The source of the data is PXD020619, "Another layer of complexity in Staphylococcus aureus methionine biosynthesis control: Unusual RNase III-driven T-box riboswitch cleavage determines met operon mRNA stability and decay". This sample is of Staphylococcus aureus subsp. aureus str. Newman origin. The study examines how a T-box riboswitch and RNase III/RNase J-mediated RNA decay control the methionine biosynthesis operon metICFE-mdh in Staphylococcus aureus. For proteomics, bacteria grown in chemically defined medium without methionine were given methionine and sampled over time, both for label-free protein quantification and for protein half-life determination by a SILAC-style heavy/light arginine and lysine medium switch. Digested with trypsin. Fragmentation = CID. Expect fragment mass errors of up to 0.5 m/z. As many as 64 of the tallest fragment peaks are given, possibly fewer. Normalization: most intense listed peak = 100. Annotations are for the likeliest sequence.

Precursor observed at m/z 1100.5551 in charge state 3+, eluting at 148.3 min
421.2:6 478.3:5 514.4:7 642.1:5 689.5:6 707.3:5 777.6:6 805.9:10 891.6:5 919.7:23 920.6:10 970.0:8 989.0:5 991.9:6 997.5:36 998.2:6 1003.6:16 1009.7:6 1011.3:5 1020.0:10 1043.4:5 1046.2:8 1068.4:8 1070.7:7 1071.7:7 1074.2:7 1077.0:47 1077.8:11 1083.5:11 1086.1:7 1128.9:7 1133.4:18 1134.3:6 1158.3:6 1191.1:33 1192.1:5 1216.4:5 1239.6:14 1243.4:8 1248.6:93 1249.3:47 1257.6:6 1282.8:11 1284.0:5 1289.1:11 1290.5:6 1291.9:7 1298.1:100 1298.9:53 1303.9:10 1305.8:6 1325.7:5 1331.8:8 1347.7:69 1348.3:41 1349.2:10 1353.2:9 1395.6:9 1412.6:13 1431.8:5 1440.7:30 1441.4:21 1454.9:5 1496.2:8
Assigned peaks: {"y12": 1282.8, "y15^2": 805.9, "y17^2": 919.7, "y19^2": 1020.0, "y20^2": 1077.0, "y21^2": 1133.4, "y22^2": 1191.1, "y23^2": 1248.6, "y24^2": 1298.1, "y25^2": 1347.7, "y27^2": 1440.7, "y28^3": 1003.6, "b3": 421.2, "b4": 478.3, "b18^2": 1009.7, "y23-NH3^2 or y23-H2O^2": 1239.6, "y24-H2O^2 or y24-NH3^2": 1289.1}
Top candidate: YEQGEVVDDINTVIDDLVSDHIATGELLVK
Assignment confidence: strong, 90%
Calculated mass: 3298.6456 Da
Precursor error: -0.7 ppm
Bond coverage: 13 of 29
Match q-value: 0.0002
Precursor neutral mass: 3298.643 Da
Stretches of unproven order: Y1-E2, T12-V13, I14-D15, D16-V18, S19-K30